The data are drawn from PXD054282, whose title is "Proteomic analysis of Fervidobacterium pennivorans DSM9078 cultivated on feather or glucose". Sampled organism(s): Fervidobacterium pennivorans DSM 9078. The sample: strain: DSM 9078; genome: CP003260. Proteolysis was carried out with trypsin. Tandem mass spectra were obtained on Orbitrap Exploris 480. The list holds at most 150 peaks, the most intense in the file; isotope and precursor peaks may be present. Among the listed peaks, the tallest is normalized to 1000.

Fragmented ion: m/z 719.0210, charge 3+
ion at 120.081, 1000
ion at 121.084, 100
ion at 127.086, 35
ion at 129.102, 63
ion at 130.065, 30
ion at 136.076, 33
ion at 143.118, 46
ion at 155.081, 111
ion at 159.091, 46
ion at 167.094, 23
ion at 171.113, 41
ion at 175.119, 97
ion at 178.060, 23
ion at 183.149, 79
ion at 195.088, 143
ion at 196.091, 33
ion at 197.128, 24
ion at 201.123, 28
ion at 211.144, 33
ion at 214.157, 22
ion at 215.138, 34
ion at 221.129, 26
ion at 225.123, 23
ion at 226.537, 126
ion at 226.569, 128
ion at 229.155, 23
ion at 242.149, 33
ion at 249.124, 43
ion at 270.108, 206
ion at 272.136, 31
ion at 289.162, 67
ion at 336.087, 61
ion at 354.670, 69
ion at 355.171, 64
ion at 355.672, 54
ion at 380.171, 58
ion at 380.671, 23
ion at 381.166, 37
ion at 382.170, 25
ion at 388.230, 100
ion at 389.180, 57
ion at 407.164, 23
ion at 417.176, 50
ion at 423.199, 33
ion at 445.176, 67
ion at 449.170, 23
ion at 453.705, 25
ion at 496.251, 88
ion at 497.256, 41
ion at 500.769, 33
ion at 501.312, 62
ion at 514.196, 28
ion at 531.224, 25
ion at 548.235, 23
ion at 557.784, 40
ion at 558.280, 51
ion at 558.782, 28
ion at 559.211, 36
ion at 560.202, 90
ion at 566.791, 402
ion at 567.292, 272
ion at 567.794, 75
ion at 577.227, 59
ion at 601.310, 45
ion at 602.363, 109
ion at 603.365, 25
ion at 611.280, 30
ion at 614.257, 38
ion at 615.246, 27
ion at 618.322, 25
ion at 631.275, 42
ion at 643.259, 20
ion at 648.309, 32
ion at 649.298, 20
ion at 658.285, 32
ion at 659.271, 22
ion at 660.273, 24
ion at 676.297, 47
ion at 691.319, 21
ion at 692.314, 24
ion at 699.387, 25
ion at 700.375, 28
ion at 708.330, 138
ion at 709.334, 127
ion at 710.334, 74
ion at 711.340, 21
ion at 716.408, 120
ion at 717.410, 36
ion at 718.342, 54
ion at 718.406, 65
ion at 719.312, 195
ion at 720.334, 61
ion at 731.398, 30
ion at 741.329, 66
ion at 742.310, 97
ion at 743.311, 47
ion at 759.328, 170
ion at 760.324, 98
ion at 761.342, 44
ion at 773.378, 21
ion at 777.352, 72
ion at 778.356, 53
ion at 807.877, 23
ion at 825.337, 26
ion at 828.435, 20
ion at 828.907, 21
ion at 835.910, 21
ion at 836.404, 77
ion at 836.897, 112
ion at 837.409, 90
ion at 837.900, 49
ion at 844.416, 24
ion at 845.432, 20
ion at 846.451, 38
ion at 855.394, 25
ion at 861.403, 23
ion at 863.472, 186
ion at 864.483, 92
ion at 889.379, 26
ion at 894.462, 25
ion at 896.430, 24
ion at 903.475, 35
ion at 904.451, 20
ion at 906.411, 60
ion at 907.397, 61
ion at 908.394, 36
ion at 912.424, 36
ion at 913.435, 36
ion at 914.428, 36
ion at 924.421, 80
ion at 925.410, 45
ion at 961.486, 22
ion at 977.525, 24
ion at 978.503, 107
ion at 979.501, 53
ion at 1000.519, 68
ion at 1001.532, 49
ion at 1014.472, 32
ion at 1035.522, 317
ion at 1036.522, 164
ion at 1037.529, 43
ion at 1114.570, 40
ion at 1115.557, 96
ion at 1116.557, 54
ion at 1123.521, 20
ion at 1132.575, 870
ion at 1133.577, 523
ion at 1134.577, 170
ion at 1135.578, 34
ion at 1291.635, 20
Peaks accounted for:
ion	m/z
y1 +R	175.119
y2 +N	289.162
y3 +V	388.230
y4 +L	501.312
y5 +T	602.363
y6 +N	716.408
y7 +F	863.472
y8 +D	978.503
y9 +G	1035.522
y10 +P	1132.575
y10++	566.791
b2 +QL	242.149
b5 +GM(+31.99)D	577.227
b6 +V	676.297
b7 +T	777.352
b8 +F	924.421
y2-NH3	272.136
y7-NH3	846.451
y10-H2O	1114.570
y10-NH3	1115.557
y10-H2O++	557.784
y10-NH3++	558.280
b2-NH3	225.123
b4-NH3	445.176
b5-NH3	560.202
b6-H2O	658.285
b6-NH3	659.271
b7-H2O	759.328
b8-H2O	906.411
a2	214.157
int(PG-CO)	127.086
int(LG-CO)	143.118
int(PG)	155.081
int(LG)	171.113
int(VP)	197.128
int(VT)	201.123
int(TL)	215.138
int(TF-CO)	221.129
int(TF)	249.124
int(PGD)	270.108
int(GM(+31.99)D)	336.087
int(PGDF)	417.176
int(LGM(+31.99)D)	449.170
imm(F)	120.081
imm(F) M+1	121.084
y10-NH3++ M+1	558.782
y10++ M+1	567.292
y10++ M+2	567.794
y5 M+1	603.365
y6 M+1	717.410
b7 M+1	778.356
y8 M+1	979.501
y9 M+1	1036.522
y9 M+2	1037.529
y10-NH3 M+1	1116.557
y10 M+1	1133.577
y10 M+2	1134.577
y10 M+3	1135.578
Likeliest peptide: QLGM(+31.99)DVTFVPGDFNTLVNR (strong, 90%)
Modifications: dioxidation on M4 | Precursor mass error: -0.2 ppm | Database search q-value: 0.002 | Neutral mass: 2154.041 Da